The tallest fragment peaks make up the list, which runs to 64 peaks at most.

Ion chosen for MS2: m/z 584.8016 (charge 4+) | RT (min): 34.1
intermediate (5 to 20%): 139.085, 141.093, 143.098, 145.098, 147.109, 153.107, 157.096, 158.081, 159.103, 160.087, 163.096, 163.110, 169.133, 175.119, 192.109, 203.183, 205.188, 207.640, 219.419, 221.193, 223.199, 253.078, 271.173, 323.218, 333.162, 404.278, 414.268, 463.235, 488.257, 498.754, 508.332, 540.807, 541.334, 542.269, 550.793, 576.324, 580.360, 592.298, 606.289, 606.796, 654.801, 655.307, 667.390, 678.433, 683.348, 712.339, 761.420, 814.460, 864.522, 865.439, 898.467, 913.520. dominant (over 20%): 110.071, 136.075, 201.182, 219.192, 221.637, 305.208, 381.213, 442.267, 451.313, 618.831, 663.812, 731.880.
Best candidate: (itraq8)-RDFSDASQDPVFSEK(itraq8), probability 99%
Intensity explained: 24%
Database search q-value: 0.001
Source protein: aconitate hydratase (C7M84_008643, A0A3R7P1M2)
Residues: 506-520
Taxon: Penaeus vannamei
Precursor neutral mass: 2335.177 Da
Peptide ends: one end was not made by the enzyme
Residues whose order the peaks leave open: R1-D5, Q8-D9
Fragment assignments: 451.313: y1; 463.235: b5++; 498.754: b6++; 542.269: b7++; 580.360: y2; 654.801: b9-H2O++; 655.307: b9-NH3++; 663.812: b9++; 667.390: y3; 712.339: b10++; 814.460: y4; 913.520: y5

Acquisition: The sample was sourced from Penaeus vannamei. Sample conditions: material: hepatopancreas; treatment: white spot syndrome virus infection; time: 12 h post infection. Protein cleavage by trypsin. MS instrument: Q Exactive HF.